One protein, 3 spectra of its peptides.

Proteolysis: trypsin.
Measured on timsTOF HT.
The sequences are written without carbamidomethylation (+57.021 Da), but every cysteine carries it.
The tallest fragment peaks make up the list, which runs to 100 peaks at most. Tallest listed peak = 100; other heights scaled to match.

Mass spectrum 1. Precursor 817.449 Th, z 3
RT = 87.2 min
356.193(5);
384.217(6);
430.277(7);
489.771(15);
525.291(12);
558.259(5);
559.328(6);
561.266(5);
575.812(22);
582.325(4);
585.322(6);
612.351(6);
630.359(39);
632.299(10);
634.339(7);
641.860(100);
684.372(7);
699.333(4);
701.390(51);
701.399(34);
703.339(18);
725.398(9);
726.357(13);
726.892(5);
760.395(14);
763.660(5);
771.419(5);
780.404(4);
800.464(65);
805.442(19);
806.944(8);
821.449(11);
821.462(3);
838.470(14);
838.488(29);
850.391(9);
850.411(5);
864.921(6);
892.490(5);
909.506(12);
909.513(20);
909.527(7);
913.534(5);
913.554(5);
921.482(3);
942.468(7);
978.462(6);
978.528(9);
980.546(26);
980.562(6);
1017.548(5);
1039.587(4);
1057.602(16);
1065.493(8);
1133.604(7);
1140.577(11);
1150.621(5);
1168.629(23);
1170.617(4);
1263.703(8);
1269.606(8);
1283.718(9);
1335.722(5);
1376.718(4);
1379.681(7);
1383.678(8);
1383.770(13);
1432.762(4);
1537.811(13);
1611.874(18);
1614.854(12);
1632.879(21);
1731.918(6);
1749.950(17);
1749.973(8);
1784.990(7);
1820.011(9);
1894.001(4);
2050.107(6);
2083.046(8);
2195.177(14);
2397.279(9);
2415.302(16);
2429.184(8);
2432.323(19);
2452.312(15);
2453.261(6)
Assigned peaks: 430.28 -> y4; 559.33 -> y5; 630.36 -> y6; 701.39 -> y7; 800.46 -> y8; 913.55 -> y9; 1057.60 -> y11; 641.86 -> y13(2+); 1383.77 -> y14; 771.42 -> y16(2+); 806.94 -> y17(2+); 2195.18 -> y23; 384.22 -> b5; 725.40 -> b8; 838.47 -> b9; 909.51 -> b10; 980.55 -> b11; 1168.63 -> b13; 1537.81 -> b17; 1749.95 -> b19; 612.35 -> y6-H2O; 684.37 -> y7-NH3; 1039.59 -> y11-H2O; 726.89 -> y15-H2O(2+); 2050.11 -> y21-NH3; 821.45 -> b9-NH3; 892.49 -> b10-NH3; 1150.62 -> b13-H2O; 1376.72 -> b15-NH3; 1432.76 -> b16-H2O; 1632.88 -> b18-H2O; 1731.92 -> b19-H2O; 356.19 -> int LGAN; 582.33 -> int PQGSLV
Best candidate: AALGANINLAASTPQGSLVAAEAIAR
Conf.: 99%

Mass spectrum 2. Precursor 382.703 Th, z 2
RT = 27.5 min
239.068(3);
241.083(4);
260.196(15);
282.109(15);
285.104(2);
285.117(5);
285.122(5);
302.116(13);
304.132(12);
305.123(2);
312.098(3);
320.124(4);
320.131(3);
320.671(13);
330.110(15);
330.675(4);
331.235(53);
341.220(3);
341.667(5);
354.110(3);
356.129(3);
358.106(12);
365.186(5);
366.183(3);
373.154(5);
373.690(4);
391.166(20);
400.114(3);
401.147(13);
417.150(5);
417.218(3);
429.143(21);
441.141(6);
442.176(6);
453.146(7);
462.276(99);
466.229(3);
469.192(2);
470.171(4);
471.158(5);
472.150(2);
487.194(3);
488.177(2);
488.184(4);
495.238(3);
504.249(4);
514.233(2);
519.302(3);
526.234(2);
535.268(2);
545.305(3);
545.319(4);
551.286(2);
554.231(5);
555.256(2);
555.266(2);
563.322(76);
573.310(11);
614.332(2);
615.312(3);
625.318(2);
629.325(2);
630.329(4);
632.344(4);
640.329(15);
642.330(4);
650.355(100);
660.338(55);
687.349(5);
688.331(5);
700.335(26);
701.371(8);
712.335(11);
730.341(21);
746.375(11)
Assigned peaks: 260.20 -> y2; 331.24 -> y3; 462.28 -> y4; 563.32 -> y5; 650.36 -> y6; 545.31 -> y5-H2O; 632.34 -> y6-H2O; 285.12 -> b3-H2O; 417.15 -> b4-NH3; 487.19 -> b5-H2O; 488.18 -> b5-NH3; 304.13 -> int TMA; 391.17 -> int STMA; 417.22 -> int TMAI
Best candidate: NSTMAIK
Conf.: 98%

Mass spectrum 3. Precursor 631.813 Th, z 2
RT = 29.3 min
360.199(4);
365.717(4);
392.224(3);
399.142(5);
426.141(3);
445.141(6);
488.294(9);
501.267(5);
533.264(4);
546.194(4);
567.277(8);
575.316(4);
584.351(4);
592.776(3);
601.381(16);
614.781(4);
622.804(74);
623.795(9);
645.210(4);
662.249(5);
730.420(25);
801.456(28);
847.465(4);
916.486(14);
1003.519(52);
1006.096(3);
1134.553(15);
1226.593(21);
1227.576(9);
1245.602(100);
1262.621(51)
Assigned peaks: 360.20 -> y3; 488.29 -> y4; 601.38 -> y5; 730.42 -> y6; 365.72 -> y6(2+); 801.46 -> y7; 916.49 -> y8; 1003.52 -> y9; 1134.55 -> y10; 662.25 -> b6; 584.35 -> y5-NH3; 392.22 -> y7-H2O(2+); 445.14 -> b4-NH3; 645.21 -> b6-NH3; 622.80 -> precursor-H2O(2+); 1262.62 -> precursor
Best candidate: QMSDAELKNAR
Conf.: 99%

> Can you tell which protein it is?
Baseplate protein J-like barrel domain-containing protein (A0A6M4B7M4, Pseudomonas phage).

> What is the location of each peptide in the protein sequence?
AALGANINLAASTPQGSLVAAEAIAR (30-55), QMSDAELKNAR (184-194), NSTMAIK (204-210).

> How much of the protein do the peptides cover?
44/417 residues (11%).